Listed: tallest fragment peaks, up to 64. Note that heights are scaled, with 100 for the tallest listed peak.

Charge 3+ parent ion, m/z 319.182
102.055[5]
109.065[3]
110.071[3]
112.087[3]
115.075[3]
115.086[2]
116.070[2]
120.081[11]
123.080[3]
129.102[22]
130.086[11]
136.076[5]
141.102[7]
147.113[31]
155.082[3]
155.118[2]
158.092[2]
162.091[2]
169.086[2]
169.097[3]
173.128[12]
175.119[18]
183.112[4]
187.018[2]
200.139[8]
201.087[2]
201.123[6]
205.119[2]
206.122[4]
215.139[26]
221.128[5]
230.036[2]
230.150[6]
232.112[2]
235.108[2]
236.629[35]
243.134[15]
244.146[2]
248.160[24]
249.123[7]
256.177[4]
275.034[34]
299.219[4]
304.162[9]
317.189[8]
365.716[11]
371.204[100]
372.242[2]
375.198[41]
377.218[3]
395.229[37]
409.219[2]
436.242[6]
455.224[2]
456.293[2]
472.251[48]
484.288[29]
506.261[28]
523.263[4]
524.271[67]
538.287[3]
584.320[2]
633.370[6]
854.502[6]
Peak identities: 102.055 [imm(E)] | 112.087 [imm(R-NH3)] | 120.081 [b2-NH3²⁺] | 158.092 [y1-NH3] | 175.119 [y1] | 236.629 [y4²⁺] | 256.177 [b2] | 304.162 [y2] | 371.204 [b3] | 375.198 [y3] | 455.224 [y4-NH3] | 456.293 [a4] | 472.251 [y4] | 484.288 [b4]
Possible sequences:
#1 RVDLPAER (prob. 99%)
Theoretical neutral mass: 954.5247 Da
Intensity explained: 40%
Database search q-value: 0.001
Precursor neutral mass: 954.524 Da

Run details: Biological source: Nicotiana benthamiana. The sample: material: leaf nuclear fractions and isolated Cajal bodies; extract: fluorescence-activated sorted nuclei and particles, crosslink reversed; method: label-free, Orbitrap Exploris 480, top20 HCD; pooled peak list. Digestion of the proteins employed trypsin. Processing: isotope clusters collapsed and converted to charge 1; other peaks left as measured.